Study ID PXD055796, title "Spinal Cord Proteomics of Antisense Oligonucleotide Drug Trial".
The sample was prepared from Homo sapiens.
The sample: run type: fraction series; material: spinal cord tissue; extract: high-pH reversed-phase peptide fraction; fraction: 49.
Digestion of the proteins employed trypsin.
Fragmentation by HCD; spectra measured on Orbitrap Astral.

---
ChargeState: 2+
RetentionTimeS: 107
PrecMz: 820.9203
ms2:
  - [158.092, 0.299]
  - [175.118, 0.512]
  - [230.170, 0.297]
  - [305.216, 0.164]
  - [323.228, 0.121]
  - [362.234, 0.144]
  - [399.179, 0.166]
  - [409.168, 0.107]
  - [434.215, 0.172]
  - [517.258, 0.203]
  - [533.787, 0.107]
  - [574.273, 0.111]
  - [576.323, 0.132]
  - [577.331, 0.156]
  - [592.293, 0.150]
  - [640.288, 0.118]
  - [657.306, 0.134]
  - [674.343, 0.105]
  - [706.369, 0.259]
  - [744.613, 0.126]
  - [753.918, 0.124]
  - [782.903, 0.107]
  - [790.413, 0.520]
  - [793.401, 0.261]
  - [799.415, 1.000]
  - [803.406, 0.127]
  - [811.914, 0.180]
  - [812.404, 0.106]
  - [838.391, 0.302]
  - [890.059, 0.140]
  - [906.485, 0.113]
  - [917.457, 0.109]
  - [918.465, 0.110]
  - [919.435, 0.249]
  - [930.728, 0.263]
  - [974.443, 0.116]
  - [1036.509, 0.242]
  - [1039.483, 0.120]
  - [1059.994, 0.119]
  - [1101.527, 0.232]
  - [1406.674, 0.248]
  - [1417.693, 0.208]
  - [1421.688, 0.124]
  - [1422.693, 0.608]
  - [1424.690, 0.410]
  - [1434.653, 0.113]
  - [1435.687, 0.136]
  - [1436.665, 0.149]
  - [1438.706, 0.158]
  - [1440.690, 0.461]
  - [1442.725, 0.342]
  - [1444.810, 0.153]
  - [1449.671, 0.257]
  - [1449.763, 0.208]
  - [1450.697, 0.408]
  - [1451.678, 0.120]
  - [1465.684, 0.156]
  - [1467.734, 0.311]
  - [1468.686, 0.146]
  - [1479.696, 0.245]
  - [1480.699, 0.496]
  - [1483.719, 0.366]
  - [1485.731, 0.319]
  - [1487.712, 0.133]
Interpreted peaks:
175.118	y1
158.092	y1-17
793.401	b5
706.369	b4
811.914	precursor-18^2
305.216	whole tag
577.331	b3
362.234	b1
906.485	b6
918.465	y7-18 13C
917.457	y7-18
812.404	precursor-17^2
Top hit: (tmtpro)-GTNESLERQM(ox)R
Conf.: 0.99
Alternative assignments: none found
Formula: C59[13C]7H114N20[15N]2O24S; Observed mass: 1639.826 Da